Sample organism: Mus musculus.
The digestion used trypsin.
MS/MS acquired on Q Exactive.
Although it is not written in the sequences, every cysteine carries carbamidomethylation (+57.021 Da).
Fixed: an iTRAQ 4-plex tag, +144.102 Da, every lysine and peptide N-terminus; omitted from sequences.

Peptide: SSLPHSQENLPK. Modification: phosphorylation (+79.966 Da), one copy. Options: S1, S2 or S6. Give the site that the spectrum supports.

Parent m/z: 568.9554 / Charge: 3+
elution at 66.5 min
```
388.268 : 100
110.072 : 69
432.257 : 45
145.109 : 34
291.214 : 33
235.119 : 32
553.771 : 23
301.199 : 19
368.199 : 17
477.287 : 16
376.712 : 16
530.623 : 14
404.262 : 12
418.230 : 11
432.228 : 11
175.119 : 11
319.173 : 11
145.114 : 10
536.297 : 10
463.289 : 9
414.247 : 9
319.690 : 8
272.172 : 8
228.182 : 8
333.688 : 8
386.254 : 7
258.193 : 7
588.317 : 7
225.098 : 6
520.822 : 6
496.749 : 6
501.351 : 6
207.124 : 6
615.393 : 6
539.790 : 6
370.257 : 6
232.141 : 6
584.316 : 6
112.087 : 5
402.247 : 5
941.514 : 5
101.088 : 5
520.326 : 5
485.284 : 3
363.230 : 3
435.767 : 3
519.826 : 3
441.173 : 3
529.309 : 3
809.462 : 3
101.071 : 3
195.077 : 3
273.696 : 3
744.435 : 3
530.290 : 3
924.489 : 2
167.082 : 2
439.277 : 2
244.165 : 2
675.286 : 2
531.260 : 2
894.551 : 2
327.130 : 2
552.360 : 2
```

With the modification on S6 there is a fit to b2+ at 319.173, b5++ at 333.688 and b3+ at 432.257; with it on S2 there is not. The evidence from b2+ at 319.173, b5++ at 333.688 and b3+ at 432.257 fits S6 and not S1. The modification is on S6: SSLPHS[Phospho]QENLPK.

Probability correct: 0.99
Assignments: 101.071 = immonium Q, 110.072 = immonium H, 145.109 = whole tag, 207.124 = internal-PH-CO, 232.141 = b1+, 235.119 = internal-PH, 291.214 = y1+, 319.173 = b2+, 333.688 = b5++, 368.199 = b6-H3PO4++, 370.257 = y2-H2O+, 388.268 = y2+, 404.262 = a3+, 414.247 = b3-H2O+, 432.228 = b7-H3PO4++, 432.257 = b3+, 496.749 = b8-H3PO4++, 501.351 = y3+, 529.309 = b4+, 536.297 = prec-H3PO4+++, 539.790 = y8-H3PO4++, 553.771 = b9-H3PO4++, 588.317 = y9-H3PO4++, 615.393 = y4+, 744.435 = y5+, 941.514 = y7-H3PO4+